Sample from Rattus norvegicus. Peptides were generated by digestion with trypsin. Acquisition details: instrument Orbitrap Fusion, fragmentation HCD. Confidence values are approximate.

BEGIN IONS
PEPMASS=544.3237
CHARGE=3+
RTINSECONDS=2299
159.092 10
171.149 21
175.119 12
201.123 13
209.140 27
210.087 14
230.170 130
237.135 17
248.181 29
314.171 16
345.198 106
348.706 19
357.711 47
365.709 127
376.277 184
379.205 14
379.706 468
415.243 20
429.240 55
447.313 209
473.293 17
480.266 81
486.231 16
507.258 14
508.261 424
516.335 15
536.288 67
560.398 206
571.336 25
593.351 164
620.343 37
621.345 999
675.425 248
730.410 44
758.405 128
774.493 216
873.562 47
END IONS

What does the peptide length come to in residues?
The peptide is 10 residues long.

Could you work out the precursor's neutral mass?
In daltons, 1629.949, from (m/z − 1.00728) × 3.

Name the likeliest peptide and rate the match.
(tmt)-DYIHVVDLAK(tmt)
Confidence in the match: almost certain, 99%

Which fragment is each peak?
* 209.14 = internal HV-CO
* 230.17 = cleaved tag
* 237.14 = internal HV
* 314.17 = internal VVD
* 345.20 = b1
* 376.28 = y1
* 379.71 = b4^2
* 429.24 = b5^2
* 447.31 = y2
* 480.27 = a2
* 508.26 = b2
* 536.29 = b7^2
* 560.40 = y3
* 593.35 = a3
* 621.35 = b3
* 675.43 = y4
* 730.41 = a4
* 758.41 = b4
* 774.49 = y5
* 873.56 = y6

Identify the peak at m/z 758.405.
The signal at m/z 758.405 corresponds to b4, namely the first 4 residues (DYIH), charge 1+.

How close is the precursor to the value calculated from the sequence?
From the calculated m/z, 544.3238, an error of -0.2 ppm follows.

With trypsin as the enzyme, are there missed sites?
None present.

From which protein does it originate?
UDP-glucose 4-epimerase (Gale, P18645), residues 239 to 248.